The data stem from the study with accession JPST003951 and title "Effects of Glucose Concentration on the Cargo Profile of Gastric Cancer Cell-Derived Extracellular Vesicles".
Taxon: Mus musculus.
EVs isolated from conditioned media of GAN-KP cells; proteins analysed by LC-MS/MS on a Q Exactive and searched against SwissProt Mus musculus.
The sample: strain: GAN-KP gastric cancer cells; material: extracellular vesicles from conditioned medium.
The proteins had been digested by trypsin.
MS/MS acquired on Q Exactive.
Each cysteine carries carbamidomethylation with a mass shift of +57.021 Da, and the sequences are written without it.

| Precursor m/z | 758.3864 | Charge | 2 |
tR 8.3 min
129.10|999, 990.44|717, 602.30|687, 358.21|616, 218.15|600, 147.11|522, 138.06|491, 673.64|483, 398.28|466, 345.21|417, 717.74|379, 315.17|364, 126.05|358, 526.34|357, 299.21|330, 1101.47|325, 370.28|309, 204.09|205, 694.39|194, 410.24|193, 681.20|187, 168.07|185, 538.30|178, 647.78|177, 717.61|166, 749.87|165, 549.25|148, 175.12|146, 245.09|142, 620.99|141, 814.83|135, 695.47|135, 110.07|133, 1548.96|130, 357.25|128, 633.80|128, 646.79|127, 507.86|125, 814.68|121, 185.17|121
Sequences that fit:
1. KGLVQPESQSEDAK | 90%
Monoisotopic mass: 1514.7577 Da
Precursor error: +0.4 ppm
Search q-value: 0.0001
Protein: Transport and Golgi organization protein 1 homolog (Mia3, Q8BI84)
Organism: Mus musculus
Observed mass: 1514.758 Da
Order taken from the database: K1-L3, P6-Q9, S10-D12
Interpreted peaks: y1-18 (129.10); y1 (147.11); y2 (218.15); b3 (299.21); y3-18 (315.17); a4 (370.28); b4 (398.28); b5 (526.34); y5 (549.25); p-17^2+ (749.87); y9 (990.44); y10-17 (1101.47)